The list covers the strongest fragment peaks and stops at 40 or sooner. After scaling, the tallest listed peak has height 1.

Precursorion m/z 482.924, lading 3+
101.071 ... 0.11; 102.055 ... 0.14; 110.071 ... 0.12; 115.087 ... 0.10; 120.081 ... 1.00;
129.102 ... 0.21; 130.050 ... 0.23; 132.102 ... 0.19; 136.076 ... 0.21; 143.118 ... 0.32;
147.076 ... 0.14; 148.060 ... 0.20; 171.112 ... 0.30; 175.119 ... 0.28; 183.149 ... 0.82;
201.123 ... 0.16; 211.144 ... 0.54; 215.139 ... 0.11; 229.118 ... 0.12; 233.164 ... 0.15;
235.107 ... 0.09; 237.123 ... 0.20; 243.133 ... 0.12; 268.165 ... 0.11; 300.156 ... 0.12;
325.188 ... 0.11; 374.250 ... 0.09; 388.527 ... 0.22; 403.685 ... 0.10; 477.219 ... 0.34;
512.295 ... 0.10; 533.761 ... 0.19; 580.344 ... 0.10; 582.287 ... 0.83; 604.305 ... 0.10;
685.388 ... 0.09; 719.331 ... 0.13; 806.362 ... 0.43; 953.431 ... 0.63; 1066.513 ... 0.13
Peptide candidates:
  LGLPLFSDDDAKR - high, 99%
Molecular formula: C64H103N17O21 | Intensity explained: 69% | Backbone bonds with an ion: 9 of 12 | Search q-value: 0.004 | Precursor neutral mass: 1445.750 Da | Peptide ends: one end was not made by the enzyme
What each peak is: y1 (175.119), y3 (374.250), y5 (604.305), y6 (719.331), y7 (806.362), y7^2 (403.685), y8 (953.431), y8^2 (477.219), y9 (1066.513), y9^2 (533.761), y10^2 (582.287), y10^3 (388.527), b2 (171.112), a2 (143.118), int(LP-28) (183.149), int(LP) (211.144), int(FS) (235.107), int(GLP) (268.165), imm(F) (120.081)

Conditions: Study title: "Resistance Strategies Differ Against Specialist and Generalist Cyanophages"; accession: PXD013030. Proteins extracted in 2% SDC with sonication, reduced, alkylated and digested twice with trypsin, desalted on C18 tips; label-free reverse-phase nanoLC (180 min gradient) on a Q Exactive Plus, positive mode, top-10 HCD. Recorded for this sample: organism: Synechococcus; treatment: cyanophage infection. Peptides were produced with trypsin as the protease. Fragmented using HCD.